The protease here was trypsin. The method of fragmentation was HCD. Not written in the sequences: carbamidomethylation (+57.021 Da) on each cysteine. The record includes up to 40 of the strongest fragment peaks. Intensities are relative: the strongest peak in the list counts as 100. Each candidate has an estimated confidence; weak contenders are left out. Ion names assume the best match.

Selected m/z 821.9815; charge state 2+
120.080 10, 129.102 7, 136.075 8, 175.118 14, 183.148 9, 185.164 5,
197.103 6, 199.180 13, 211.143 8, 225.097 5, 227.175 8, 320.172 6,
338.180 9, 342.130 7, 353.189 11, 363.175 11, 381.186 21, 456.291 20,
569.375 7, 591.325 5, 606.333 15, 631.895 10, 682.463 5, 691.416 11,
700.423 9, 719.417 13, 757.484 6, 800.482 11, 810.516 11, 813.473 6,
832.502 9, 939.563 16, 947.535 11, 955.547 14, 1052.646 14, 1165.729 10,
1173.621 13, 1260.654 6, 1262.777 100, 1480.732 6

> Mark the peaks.
y1 +R 175.118 | y4 +PAL 456.291 | y5 +L 569.375 | y6 +L 682.463 | y7 +Q 810.516 | y8 +E 939.563 | y9 +L 1052.646 | y10 +L 1165.729 | y11 +P 1262.777 | y11^2 631.895 | y12^2 +H 700.423 | b3 +(+43.01)-LSH 381.186 | b5 +PL 591.325 | y12-H2O^2 691.416 | b3-H2O 363.175 | a1 129.102 | a3 353.189 | parent-NH3^2 813.473 | int. PL-CO 183.148 | int. SH-CO 197.103 | int. PL 211.143 | int. SH 225.097

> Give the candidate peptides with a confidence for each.
  (+43.01)-LSHPLLEQLLPALR [99%]
Looks chimeric with: ILAHLWHLGYSPEDIIGNIFR, charge 3, m/z 822.11; its peaks: b2 227.175 | y5 606.333 | y6 719.417 | y7 832.502 | y8 947.535 | y10 1173.621 | y11 1260.654 | y13 1480.732